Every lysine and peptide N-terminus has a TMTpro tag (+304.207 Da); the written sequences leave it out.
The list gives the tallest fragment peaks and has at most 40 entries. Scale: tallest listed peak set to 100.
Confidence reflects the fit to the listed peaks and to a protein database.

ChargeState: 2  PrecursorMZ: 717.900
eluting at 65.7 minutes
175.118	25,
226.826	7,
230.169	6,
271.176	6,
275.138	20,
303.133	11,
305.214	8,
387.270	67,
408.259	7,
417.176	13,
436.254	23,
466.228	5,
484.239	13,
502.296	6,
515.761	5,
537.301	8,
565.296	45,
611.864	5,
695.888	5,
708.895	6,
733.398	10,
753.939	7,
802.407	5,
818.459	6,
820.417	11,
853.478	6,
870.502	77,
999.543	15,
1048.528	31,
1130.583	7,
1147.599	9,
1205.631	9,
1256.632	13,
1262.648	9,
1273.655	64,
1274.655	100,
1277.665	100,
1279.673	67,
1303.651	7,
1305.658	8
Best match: MEPGTIDVIR
Reliability: 99%
Alternatives: n/a
Modifications: only the fixed ones | Formula: C56[13C]7H108N14[15N]2O19S | Cleavages seen: 7 of 9 | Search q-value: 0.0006 | Protein match: Endonuclease/exonuclease/phosphatase domain-containing protein (Bd2360, Q6MKM8) | Protein positions: 322-331 | Observed mass: 1433.785 Da
What each peak is:
175.118	25 y1+,
226.826	7 ?,
230.169	6 ?,
271.176	6 y2-NH3+,
275.138	20 ?,
303.133	11 ?,
305.214	8 tag ion,
387.270	67 y3+,
408.259	7 a1+,
417.176	13 ?,
436.254	23 b1+,
466.228	5 ?,
484.239	13 internal PGTID,
502.296	6 y4+,
515.761	5 ?,
537.301	8 a2+,
565.296	45 b2+,
611.864	5 ?,
695.888	5 ?,
708.895	6 prec-H2O++,
733.398	10 ?,
753.939	7 ?,
802.407	5 b5-H2O+,
818.459	6 ?,
820.417	11 b5+,
853.478	6 y8-NH3+,
870.502	77 y8+,
999.543	15 y9+,
1048.528	31 b7+,
1130.583	7 ?,
1147.599	9 b8+,
1205.631	9 ?,
1256.632	13 ?,
1262.648	9 ?,
1273.655	64 ?,
1274.655	100 ?,
1277.665	100 ?,
1279.673	67 ?,
1303.651	7 ?,
1305.658	8 ?

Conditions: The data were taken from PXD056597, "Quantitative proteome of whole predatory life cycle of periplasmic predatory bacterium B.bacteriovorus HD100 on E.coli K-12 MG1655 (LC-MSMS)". Taxon: Bdellovibrio bacteriovorus HD100. Experimental condition: strain: HD100 and K-12 MG1655; material: cell pellet; genotype: wild type; medium: Ca/HEPES buffer. Digestion protease: trypsin. Mass spectrometer: Orbitrap Fusion Lumos.